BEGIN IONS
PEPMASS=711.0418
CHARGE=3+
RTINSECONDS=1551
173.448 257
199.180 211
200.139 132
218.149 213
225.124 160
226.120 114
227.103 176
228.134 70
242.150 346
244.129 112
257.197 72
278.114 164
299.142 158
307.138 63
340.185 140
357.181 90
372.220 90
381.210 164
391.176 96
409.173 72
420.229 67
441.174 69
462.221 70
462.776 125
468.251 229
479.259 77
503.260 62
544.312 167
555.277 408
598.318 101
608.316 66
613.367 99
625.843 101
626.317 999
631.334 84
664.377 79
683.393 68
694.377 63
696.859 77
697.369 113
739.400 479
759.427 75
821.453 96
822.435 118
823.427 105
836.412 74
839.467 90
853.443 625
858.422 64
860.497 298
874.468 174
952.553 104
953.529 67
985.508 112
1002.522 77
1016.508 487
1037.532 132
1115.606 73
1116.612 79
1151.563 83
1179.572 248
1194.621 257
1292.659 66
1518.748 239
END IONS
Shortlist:
* IQDKKPEIYYNIASSYAK (prob. 0.99)
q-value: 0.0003
Species: Fusobacterium nucleatum
Measured neutral mass: 2130.104 Da
Ion assignments: {"y2": 218.149, "y3": 381.210, "y4": 468.251, "y5": 555.277, "y6": 626.317, "y7": 739.400, "y8": 853.443, "y9": 1016.508, "y10": 1179.572, "y11": 1292.659, "y13": 1518.748, "b2": 242.150, "b3": 357.181, "b5": 613.367, "b7": 839.467, "b7^2": 420.229, "b8": 952.553, "b9": 1115.606, "b11^2": 696.859, "y2-H2O": 200.139, "y8-NH3": 836.412, "b2-NH3": 225.124, "b7-H2O": 821.453, "b7-NH3": 822.435, "b10-NH3^2": 631.334, "b14-H2O^2": 823.427, "PE internal": 227.103, "NI internal": 228.134, "DK internal": 244.129, "KK internal": 257.197, "YN internal": 278.114, "PEI internal": 340.185, "ASSY internal": 409.173, "b9 isotope": 1116.612}

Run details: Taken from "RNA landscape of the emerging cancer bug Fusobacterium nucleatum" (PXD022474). This sample is of Fusobacterium nucleatum subsp. nucleatum ATCC 23726 origin. Sample details: strain: ATCC 23726. enzyme=trypsin. These are HCD spectra acquired on Orbitrap Fusion.